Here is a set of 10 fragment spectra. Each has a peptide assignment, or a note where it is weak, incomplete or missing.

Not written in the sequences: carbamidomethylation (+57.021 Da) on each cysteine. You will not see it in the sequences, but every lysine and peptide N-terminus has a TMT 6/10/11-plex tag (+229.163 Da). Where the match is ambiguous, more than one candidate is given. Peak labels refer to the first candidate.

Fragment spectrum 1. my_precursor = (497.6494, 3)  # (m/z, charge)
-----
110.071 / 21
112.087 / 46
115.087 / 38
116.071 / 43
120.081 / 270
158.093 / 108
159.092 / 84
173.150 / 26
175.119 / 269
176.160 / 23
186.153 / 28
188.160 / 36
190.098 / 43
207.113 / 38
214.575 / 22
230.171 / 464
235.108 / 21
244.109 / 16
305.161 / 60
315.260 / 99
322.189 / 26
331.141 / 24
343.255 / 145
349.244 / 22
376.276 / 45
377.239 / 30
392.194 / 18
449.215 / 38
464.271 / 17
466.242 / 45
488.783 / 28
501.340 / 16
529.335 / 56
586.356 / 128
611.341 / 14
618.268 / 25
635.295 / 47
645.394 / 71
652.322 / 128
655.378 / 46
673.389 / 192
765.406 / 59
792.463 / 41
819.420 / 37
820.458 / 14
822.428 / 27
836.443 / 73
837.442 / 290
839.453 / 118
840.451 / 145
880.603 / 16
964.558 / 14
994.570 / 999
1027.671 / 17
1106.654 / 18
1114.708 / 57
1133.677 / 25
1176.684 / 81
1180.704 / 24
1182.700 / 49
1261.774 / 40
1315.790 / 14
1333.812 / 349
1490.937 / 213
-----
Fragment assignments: no ion series assigned
Matches: no peptide assigned

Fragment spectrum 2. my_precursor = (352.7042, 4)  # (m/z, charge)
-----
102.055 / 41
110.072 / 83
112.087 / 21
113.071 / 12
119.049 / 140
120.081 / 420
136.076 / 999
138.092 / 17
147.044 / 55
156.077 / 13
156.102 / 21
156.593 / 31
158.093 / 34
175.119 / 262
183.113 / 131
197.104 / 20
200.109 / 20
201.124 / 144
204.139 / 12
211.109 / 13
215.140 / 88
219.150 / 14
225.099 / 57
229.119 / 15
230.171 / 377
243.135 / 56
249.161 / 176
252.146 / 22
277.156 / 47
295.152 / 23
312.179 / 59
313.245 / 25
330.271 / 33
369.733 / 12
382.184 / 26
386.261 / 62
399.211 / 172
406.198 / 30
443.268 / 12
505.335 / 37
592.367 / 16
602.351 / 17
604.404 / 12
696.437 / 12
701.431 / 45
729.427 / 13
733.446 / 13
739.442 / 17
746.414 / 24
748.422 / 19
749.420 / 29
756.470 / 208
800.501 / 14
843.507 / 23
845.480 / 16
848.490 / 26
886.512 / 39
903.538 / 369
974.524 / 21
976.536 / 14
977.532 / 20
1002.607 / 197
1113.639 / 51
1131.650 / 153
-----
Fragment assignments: 175.119 y1 +R; 312.179 y2 +H; 156.593 y2 2+; 399.211 y3 +S; 200.109 y3 2+; 756.470 y4 +K; 158.093 y1-NH3; 295.152 y2-NH3; 382.184 y3-NH3; 739.442 y4-NH3; 369.733 y4-H2O 2+; 110.072 immonium H; 112.087 immonium R-NH3; 120.081 immonium F; 230.171 intact tag
Matches:
* M(+15.99)AFGKSHR, 45%

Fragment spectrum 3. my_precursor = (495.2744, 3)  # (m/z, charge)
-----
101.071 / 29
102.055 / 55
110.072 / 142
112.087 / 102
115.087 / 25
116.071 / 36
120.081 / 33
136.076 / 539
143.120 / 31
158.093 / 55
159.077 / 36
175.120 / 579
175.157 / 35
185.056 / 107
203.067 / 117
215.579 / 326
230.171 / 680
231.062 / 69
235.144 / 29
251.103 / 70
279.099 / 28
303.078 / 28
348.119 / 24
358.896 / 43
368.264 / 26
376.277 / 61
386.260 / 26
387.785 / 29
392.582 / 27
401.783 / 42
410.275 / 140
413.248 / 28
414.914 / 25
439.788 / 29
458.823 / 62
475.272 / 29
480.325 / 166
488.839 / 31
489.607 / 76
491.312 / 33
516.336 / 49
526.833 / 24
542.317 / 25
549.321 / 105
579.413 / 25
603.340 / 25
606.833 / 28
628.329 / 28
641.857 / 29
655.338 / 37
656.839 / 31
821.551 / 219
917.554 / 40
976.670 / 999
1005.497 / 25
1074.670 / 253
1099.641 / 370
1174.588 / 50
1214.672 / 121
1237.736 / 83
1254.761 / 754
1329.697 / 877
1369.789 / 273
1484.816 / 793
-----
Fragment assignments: no ion series assigned
Matches: no reliable match

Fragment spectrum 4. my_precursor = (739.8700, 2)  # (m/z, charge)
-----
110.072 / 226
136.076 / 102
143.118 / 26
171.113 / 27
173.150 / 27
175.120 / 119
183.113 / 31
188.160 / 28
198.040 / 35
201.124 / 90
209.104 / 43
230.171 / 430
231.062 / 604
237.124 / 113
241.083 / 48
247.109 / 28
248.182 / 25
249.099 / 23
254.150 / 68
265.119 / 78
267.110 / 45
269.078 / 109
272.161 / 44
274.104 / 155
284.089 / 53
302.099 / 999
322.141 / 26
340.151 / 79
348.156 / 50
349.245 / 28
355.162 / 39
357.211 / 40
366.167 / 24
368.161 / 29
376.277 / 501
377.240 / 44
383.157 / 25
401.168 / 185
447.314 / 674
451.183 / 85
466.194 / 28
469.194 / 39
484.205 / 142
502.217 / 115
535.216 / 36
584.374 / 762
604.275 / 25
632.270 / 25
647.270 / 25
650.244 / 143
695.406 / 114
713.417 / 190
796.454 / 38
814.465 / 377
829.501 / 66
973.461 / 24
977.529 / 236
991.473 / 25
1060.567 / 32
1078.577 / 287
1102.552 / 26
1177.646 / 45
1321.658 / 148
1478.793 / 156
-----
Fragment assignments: no ion series assigned
Matches: no reliable match

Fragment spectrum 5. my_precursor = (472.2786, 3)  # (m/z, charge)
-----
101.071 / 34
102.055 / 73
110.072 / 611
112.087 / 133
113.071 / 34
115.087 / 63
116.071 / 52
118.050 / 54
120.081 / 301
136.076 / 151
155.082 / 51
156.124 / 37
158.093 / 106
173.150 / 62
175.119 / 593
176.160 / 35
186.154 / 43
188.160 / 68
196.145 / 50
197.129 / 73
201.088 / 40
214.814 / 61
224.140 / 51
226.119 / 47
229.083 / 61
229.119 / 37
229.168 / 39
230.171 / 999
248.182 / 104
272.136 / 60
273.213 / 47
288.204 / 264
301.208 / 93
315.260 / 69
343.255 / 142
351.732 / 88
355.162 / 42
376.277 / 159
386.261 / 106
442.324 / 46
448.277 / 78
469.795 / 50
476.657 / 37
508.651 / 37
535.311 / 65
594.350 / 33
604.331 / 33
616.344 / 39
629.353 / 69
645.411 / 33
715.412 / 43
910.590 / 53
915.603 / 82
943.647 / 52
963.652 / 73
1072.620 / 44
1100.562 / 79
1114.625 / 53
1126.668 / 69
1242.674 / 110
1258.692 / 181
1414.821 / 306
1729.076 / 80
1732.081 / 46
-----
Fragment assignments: 175.119 y1 +R; 1114.625 y7; 301.208 b1 +A; 448.277 b2 +F; 535.311 b3 +S; 1126.668 b6 +SFK; 158.093 y1-NH3; 272.136 y2-NH3; 604.331 b4-H2O; 273.213 a1; 1414.821 prec; 112.087 immonium R-NH3; 120.081 immonium F; 230.171 intact tag
Matches:
* AFSSFKNR, 65%

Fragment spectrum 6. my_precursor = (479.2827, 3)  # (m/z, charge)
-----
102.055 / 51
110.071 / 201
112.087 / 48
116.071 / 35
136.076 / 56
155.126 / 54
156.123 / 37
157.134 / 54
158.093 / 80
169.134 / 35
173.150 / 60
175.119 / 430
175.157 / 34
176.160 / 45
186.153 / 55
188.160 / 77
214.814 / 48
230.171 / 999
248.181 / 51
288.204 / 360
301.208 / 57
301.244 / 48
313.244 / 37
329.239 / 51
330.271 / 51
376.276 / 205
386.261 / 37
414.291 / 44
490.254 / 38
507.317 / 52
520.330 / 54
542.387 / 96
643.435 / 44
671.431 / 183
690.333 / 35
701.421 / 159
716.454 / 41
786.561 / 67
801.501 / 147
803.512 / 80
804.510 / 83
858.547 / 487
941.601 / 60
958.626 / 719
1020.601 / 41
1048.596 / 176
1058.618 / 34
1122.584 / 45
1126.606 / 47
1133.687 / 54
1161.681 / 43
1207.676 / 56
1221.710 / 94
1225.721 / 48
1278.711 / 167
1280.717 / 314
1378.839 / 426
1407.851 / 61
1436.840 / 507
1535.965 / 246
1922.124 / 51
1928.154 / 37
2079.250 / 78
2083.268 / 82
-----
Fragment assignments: 175.119 y1 +R; 490.254 b2 +ME; 690.333 b4 +AE; 158.093 y1-NH3; 1058.618 y7-NH3; 102.055 immonium E; 112.087 immonium R-NH3; 230.171 intact tag
Matches:
* MEAEKITR, 40%

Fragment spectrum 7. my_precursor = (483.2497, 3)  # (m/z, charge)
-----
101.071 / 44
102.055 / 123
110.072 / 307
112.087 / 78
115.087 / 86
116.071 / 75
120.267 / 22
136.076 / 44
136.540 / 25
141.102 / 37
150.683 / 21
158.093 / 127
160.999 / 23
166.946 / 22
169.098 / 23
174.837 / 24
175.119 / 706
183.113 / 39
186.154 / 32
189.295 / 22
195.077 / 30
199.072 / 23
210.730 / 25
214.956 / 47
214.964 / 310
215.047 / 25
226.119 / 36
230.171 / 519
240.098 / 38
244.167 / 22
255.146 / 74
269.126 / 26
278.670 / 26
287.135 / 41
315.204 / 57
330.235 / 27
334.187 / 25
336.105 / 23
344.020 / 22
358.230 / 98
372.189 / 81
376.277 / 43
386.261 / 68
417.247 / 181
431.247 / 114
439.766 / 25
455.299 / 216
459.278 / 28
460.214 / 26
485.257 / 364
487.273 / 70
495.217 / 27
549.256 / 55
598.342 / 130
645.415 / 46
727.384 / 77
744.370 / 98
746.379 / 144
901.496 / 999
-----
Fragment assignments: no ion series assigned
Matches: no reliable match

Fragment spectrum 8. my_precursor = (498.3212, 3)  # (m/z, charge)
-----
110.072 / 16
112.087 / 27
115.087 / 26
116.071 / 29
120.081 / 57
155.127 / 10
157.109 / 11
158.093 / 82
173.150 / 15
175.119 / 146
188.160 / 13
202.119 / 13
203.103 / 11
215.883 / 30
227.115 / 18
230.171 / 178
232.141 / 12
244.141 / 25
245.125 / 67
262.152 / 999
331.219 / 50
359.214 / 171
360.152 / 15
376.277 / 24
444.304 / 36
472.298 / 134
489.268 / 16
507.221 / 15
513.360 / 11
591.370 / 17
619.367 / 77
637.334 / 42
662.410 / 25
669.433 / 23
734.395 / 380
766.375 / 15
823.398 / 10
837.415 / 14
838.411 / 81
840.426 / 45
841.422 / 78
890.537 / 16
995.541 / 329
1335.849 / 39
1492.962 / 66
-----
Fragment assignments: no ion series assigned
Matches: unassigned

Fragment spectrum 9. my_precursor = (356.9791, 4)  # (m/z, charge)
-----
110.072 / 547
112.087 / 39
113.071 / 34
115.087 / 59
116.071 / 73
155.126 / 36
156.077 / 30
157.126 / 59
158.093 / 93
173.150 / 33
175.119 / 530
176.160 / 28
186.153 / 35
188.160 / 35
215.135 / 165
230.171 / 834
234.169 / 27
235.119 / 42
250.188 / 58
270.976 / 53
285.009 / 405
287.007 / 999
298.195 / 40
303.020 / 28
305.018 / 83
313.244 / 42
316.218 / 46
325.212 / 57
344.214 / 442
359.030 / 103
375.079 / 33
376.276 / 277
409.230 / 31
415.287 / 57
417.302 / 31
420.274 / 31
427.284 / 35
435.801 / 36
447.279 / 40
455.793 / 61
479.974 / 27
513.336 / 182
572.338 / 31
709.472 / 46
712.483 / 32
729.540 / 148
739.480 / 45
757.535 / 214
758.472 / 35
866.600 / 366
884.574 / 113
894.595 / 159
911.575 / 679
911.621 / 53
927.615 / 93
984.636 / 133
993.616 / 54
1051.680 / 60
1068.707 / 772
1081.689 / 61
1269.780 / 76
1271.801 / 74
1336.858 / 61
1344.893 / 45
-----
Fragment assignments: 376.276 y1 +K; 513.336 y2 +H; 435.801 y3 2+ +K; 927.615 y4 +G; 984.636 y5 +G; 1081.689 y6 +P; 344.214 b1 +N; 427.284 y3-NH3 2+; 455.793 y4-NH3 2+; 316.218 a1; 110.072 immonium H; 230.171 intact tag
Matches:
* NPGGKHK, 98%
Source protein: DNA replication licensing factor MCM2 (MCM2, P49736); Stretches of unproven order: none

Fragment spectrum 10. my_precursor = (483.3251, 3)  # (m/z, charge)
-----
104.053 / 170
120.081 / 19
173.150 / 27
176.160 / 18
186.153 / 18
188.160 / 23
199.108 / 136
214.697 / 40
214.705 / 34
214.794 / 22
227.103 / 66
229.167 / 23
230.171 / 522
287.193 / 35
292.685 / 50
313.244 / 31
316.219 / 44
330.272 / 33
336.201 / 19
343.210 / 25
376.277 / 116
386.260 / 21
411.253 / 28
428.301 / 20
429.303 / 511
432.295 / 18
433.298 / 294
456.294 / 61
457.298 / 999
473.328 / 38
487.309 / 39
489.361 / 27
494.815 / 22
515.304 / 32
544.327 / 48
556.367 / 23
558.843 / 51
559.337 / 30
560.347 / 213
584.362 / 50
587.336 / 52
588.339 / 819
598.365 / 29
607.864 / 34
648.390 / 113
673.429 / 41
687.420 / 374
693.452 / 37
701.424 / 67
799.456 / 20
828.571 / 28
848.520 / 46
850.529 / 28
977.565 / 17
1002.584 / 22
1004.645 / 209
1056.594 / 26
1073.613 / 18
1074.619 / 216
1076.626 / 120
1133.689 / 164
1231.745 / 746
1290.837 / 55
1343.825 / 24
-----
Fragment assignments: no ion series assigned
Matches: no peptide assigned

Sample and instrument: The sample under study is from Homo sapiens. Digestion protease: trypsin. Mass spectrometer: Q Exactive HF-X. Multiply charged fragments may be listed at their singly charged m/z, since the data were charge-deconvoluted.